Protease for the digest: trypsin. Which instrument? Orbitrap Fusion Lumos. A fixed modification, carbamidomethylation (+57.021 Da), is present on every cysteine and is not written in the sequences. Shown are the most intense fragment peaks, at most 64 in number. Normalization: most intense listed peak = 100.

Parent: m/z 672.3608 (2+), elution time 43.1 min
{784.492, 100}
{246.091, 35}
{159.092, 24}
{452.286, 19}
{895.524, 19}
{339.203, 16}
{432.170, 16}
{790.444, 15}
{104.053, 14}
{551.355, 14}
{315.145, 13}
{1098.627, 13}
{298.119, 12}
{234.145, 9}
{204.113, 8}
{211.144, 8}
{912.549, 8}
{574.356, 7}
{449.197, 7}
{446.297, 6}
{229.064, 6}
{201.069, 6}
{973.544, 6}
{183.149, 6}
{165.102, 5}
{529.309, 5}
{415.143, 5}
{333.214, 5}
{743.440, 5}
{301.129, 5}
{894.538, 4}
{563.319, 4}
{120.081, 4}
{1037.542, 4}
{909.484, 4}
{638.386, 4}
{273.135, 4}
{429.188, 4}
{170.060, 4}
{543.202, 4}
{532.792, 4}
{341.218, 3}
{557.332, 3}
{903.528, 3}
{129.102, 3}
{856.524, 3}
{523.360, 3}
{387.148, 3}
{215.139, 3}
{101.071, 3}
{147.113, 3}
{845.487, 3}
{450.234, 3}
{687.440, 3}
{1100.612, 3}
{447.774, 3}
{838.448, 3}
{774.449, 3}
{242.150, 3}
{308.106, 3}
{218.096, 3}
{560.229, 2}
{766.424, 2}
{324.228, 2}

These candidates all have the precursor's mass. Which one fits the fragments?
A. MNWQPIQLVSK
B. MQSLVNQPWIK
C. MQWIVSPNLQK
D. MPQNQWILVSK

Best fit: A
Match counts for b and y ions: 12 for A, 1 for B, 1 for C and 4 for D.

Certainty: confident, 99%
Assignments:
101.071,immonium Q
104.053,immonium M
129.102,y1-H2O
147.113,y1
159.092,immonium W
183.149,int. PI-CO
211.144,int. PI
218.096,a2
229.064,b2-NH3
234.145,y2
242.150,int. IQ
246.091,b2
273.135,int. NW-CO
301.129,int. NW
315.145,int. WQ
333.214,y3
339.203,int. QPI
341.218,int. QLV
415.143,b3-NH3
429.188,int. NWQ
432.170,b3
446.297,y4
447.774,y8-H2O++
452.286,int. PIQL
543.202,b4-NH3
551.355,int. PIQLV
557.332,y5-NH3
560.229,b4
574.356,y5
638.386,int. PIQLVS
687.440,y6
784.492,y7
894.538,y8-H2O
895.524,y8-NH3
912.549,y8
1098.627,y9